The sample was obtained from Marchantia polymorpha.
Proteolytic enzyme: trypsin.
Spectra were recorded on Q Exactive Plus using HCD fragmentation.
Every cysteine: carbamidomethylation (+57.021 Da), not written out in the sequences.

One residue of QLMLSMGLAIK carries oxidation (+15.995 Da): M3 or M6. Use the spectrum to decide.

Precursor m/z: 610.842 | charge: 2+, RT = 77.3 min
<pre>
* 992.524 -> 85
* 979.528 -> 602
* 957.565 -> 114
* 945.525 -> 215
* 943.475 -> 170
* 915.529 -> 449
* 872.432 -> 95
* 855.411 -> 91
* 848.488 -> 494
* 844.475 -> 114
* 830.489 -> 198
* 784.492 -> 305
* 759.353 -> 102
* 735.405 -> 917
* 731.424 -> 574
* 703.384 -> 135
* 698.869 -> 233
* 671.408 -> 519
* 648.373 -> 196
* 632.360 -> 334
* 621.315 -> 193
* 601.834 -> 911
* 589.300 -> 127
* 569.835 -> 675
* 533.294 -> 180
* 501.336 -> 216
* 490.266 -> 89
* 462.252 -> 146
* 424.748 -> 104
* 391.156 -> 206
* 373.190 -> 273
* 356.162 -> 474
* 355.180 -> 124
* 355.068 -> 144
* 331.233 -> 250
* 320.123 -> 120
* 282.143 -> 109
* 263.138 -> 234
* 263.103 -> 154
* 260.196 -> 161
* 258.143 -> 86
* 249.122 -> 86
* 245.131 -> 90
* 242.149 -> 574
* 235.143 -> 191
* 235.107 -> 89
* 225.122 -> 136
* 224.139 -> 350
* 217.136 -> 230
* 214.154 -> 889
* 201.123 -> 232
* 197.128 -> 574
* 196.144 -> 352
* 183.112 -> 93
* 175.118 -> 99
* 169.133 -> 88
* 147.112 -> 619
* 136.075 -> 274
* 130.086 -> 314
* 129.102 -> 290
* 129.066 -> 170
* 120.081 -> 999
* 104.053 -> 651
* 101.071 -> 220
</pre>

The site is M6: QLMLSM(+15.99)GLAIK. A modification at M6 accounts for b3 at 373.190, y7 at 735.405 and y8 at 848.488, whereas one at M3 does not.

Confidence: confident, 99%
Annotated peaks: a1 = 101.071, imm. M = 104.053, y1-H2O = 129.102, y1-NH3 = 130.086, y1 = 147.112, int. LS-H2O = 183.112, int. LS = 201.123, a2 = 214.154, int. LM-CO = 217.136, b2-H2O = 224.139, b2-NH3 = 225.122, b2 = 242.149, int. LM = 245.131, y2 = 260.196, y3 = 331.233, b3-H2O = 355.180, b3-NH3 = 356.162, b3 = 373.190, y8 2+ = 424.748, y9 2+ = 490.266, y5 = 501.336, parent-H2O 2+ = 601.834, y6 = 648.373, y7-CH4SO = 671.408, y7 = 735.405, b7-H2O = 759.353, y8-CH4SO = 784.492, y8 = 848.488, b8-H2O = 872.432, y9-CH4SO = 915.529, b9-H2O = 943.475, y9 = 979.528
Probable co-eluting peptide: AGFDVVVASVEK, charge 2, m/z 610.83; its peaks: b2 = 129.066, y4 = 462.252, y5 = 533.294, b6 = 589.300, y6 = 632.360, y7 = 731.424, y9 = 945.525